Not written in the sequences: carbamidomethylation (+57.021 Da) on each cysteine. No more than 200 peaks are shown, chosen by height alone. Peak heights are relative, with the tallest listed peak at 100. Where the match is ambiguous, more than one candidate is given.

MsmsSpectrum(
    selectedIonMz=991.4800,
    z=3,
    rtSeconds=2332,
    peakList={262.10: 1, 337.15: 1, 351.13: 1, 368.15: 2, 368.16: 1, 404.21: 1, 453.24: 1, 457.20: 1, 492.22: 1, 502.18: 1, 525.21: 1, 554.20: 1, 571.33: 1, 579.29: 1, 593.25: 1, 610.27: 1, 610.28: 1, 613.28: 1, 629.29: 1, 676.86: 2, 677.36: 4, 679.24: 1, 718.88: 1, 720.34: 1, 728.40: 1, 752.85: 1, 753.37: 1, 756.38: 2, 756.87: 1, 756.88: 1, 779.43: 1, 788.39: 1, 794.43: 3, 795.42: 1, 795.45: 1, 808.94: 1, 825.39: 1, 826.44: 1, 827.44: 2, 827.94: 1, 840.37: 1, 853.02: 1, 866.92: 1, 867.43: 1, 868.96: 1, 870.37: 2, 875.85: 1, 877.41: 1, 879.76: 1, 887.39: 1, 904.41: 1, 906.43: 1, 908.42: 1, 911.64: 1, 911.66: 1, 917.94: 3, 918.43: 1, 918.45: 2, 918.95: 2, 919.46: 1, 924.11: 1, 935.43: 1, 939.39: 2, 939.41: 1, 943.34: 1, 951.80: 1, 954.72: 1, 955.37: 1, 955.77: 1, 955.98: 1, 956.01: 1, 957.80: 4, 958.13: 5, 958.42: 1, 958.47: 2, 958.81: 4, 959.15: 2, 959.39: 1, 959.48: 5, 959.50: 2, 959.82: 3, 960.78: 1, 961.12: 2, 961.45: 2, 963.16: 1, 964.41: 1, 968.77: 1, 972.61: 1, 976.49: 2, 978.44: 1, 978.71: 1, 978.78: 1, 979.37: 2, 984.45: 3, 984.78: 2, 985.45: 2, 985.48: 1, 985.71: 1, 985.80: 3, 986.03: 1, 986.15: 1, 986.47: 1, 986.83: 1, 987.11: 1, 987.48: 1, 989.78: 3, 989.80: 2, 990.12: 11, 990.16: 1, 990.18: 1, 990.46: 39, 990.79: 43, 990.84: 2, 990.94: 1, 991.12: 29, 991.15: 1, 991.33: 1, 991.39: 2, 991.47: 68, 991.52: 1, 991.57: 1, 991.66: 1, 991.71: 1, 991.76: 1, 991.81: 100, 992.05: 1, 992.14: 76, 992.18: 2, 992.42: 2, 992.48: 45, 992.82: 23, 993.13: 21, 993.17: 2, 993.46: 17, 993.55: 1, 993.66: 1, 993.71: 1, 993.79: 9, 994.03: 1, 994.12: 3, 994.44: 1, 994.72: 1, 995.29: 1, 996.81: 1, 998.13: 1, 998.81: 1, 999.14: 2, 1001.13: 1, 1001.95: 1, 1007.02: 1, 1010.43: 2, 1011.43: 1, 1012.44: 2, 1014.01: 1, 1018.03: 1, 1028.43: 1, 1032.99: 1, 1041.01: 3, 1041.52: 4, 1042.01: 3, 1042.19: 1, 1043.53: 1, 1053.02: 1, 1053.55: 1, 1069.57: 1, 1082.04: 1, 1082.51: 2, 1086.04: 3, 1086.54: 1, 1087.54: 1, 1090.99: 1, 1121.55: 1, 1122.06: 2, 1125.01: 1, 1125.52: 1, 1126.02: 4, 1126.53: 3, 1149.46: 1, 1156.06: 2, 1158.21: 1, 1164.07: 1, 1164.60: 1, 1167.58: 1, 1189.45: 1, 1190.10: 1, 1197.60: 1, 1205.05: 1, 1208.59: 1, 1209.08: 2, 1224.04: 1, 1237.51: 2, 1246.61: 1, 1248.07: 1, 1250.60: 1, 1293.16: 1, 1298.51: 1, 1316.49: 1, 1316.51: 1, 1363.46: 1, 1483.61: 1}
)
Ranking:
  [-17.0265]-QQQLEEEAAKPPEPEKPVS[+79.9663]PPPVEQK 90%
Intensity explained: 16%; Bonds covered: 11 of 25; Neutral mass: 2971.418 Da; Order not shown by the fragments: Q1-Q3, P11-E13, P14-K16, P17-S19, P20-V23, E24-K26
Fragment annotation: 404.21 y3; 794.43 y7; 756.38 y13 2+; 917.94 y16 2+; 1053.02 y19 2+; 1246.61 y22 2+; 368.16 b3; 610.28 b5; 939.41 b8; 1010.43 b9; 908.42 b16 2+; 868.96 y16-H3PO4 2+; 1197.60 y22-H3PO4 2+; 351.13 b3-NH3; 593.25 b5-NH3; 1041.01 b19-H3PO4 2+; 958.81 precursor-H3PO4 3+; 985.48 precursor-H2O 3+; 985.80 precursor-NH3 3+; 991.47 precursor 3+; 756.88 y13 2+ isotope; 918.45 y16 2+ isotope; 918.95 y16 2+ 2nd isotope; 919.46 y16 2+ 3rd isotope; 959.15 precursor-H3PO4 3+ isotope; 959.48 precursor-H3PO4 3+ 2nd isotope; 959.82 precursor-H3PO4 3+ 3rd isotope; 1041.52 b19-H3PO4 2+ isotope

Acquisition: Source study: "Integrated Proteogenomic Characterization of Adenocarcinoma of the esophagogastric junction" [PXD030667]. Sample organism: Homo sapiens. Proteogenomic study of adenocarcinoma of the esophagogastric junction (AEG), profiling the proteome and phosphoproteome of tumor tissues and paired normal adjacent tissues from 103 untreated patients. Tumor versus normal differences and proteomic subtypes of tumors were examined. Digest: trypsin. Spectrometer: autoflex.